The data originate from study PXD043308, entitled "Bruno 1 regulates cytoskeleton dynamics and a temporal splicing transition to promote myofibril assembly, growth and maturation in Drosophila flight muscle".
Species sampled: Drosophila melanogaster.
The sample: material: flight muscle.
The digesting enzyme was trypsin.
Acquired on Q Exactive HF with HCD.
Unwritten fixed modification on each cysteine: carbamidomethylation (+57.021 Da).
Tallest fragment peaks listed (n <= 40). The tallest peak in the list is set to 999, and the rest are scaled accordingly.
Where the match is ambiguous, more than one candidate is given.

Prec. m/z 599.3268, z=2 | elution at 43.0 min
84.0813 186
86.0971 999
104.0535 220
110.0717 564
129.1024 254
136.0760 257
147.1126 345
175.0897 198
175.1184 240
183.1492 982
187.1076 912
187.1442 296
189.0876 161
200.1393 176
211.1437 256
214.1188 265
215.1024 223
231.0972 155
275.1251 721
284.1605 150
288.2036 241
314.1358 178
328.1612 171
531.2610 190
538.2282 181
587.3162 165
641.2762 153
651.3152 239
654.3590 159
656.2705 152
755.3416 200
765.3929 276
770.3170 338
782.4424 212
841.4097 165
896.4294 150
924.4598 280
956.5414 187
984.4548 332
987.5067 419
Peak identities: none made
Possible peptides: none found
Neutral mass: 1196.639 Da